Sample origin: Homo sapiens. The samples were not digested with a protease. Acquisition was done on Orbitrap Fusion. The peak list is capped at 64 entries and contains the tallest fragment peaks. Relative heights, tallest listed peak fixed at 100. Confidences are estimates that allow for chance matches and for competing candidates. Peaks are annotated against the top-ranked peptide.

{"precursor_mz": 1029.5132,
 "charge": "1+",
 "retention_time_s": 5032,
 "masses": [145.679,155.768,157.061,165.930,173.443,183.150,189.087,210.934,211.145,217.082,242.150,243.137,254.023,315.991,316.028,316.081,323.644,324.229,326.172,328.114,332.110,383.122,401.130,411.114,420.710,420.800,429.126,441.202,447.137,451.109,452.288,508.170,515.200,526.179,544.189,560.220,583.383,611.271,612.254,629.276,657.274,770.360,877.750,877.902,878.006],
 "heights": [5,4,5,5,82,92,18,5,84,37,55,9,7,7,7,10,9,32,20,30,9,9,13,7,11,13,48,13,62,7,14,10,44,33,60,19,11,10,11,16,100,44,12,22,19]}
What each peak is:
mz,ion
583.383,y5
217.082,b2 +SE
332.110,b3 +D
447.137,b4 +D
544.189,b5 +P
657.274,b6 +I
770.360,b7 +L
242.150,y2-18
429.126,b4-18
526.179,b5-18
189.087,a2
629.276,a6
324.229,int(PIL)
326.172,int(DPI)
328.114,int(DDP)
441.202,int(DDPI)
452.288,int(PILQ)
Likeliest peptide: SEDDPILQI (almost certain)
PTMs: none
Backbone bonds with an ion: 6 of 8
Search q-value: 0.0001
Protein: Nuclear pore complex protein Nup155 (NUP155, O75694)
Location: 274-282
Species: Homo sapiens
Neutral mass: 1028.506 Da
Residues the ladder does not order: S1-E2, Q8-I9